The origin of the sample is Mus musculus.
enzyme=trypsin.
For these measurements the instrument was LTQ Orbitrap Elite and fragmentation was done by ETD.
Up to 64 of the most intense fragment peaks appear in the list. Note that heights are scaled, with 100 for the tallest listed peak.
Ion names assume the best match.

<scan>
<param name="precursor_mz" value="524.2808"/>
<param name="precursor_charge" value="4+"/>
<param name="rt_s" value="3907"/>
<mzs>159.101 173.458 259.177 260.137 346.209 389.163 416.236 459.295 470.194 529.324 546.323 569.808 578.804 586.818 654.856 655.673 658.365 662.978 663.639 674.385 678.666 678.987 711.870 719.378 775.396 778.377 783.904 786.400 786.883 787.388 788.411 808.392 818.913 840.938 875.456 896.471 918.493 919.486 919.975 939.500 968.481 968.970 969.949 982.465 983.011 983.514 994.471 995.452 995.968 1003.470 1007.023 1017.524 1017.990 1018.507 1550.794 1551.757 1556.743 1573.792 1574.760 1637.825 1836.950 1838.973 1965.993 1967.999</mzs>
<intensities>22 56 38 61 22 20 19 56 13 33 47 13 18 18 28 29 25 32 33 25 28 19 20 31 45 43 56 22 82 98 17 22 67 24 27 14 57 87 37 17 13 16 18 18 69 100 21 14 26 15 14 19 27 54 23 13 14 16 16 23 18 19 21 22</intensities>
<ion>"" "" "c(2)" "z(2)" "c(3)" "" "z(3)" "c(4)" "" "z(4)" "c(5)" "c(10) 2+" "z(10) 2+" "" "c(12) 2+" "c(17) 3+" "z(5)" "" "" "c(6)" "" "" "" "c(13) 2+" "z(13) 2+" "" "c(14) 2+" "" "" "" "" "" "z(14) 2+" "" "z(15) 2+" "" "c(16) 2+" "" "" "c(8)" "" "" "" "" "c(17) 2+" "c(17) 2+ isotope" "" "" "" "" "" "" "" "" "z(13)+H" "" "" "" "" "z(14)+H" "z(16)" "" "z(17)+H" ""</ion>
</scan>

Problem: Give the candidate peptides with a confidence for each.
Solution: {"LQSLSQQHQAAVEELREK": 0.99}

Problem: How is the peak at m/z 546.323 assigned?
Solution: m/z 546.323 is c(5): the first 5 residues (LQSLS), charge 1+.

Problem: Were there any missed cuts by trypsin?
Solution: 1 altogether: after R16.

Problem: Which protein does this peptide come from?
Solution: Golgin subfamily A member 4 (Golga4, Q91VW5), residues 651 to 668.